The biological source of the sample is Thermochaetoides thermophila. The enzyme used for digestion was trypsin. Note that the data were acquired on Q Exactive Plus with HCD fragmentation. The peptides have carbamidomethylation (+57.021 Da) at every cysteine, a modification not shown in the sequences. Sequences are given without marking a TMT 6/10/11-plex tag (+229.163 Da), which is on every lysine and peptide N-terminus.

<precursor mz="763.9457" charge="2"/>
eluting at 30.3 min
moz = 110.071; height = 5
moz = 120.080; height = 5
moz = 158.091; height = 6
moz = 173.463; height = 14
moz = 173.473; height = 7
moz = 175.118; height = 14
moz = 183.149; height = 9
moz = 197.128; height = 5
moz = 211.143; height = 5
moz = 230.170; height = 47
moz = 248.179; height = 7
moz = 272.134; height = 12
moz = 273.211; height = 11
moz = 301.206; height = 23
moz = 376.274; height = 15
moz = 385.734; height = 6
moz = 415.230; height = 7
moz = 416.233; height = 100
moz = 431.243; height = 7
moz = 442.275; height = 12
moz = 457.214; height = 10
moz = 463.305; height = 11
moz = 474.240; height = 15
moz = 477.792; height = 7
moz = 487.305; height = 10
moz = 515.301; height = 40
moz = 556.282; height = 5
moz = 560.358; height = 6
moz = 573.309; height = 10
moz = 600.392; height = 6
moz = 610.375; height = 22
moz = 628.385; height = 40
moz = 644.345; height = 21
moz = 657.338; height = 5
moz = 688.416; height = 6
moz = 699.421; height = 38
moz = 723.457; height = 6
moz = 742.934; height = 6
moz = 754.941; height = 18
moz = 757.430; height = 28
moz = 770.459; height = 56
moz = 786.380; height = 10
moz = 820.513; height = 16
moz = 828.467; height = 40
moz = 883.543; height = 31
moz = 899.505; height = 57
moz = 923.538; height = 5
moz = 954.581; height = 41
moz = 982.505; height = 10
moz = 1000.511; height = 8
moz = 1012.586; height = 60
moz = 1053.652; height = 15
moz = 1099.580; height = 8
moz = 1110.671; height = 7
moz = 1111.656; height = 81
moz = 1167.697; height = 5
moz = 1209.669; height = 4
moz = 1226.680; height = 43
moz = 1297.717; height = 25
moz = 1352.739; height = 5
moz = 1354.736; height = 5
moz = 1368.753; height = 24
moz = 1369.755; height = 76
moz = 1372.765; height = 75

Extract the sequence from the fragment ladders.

The neutral mass of the precursor (m/z 763.9457, 2+) is 1525.877 Da.

y ladder, starting at 19.018 for water plus a proton, read from the C-terminus:
y1 175.118: +156.100 = R
y(n) 474.240: +299.122 = residues left unassigned
y(n) 573.309: +99.069 = V
y(n) 644.345: +71.036 = A
y(n) 757.430: +113.085 = L/I
y(n) 828.467: +71.037 = A
y(n) 899.505: +71.038 = A
y(n) 1012.586: +113.081 = L/I
y(n) 1111.656: +99.070 = V
y(n) 1226.680: +115.024 = D
MH+ exceeds the last y ion by 300.20, corresponding to A with the terminal +229.16

b series, reading in from the N-terminus, initial value a proton (1.007):
b1 301.206: +300.199 = A with the terminal +229.16
b2 416.233: +115.027 = D
b3 515.301: +99.068 = V
b4 628.385: +113.084 = L/I
b5 699.421: +71.036 = A
b6 770.459: +71.038 = A
b7 883.543: +113.084 = L/I
b8 954.581: +71.038 = A
b9 1053.652: +99.071 = V
b10 1110.671: +57.019 = G
b11 1167.697: +57.026 = G

Joining the ladders at b 1167.697 and y 175.118: 185.08 = possibly A + N, or G + Q (order not shown)

Result: ADVLAALAVGG{185.08}R, incomplete where a mass is shown. L stands for leucine or isoleucine, which have the same mass.

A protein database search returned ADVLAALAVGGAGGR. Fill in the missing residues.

185.08 Da is AGG, whose residues add up to 185.080.
Whole peptide: calculated 1525.878 Da, measured 1525.877.

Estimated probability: 99%
Fragment annotation: 158.091: y1-NH3, 175.118: y1, 230.170: cleaved tag, 272.134: y3-NH3, 273.211: a1, 301.206: b1, 416.233: b2, 457.214: y6-NH3, 474.240: y6, 487.305: a3, 515.301: b3, 556.282: y7-NH3, 573.309: y7, 600.392: a4, 610.375: b4-H2O, 628.385: b4, 644.345: y8, 699.421: b5, 754.941: p-H2O^2, 757.430: y9, 770.459: b6, 828.467: y10, 883.543: b7, 899.505: y11, 954.581: b8, 1012.586: y12, 1053.652: b9, 1110.671: b10, 1111.656: y13, 1167.697: b11, 1226.680: y14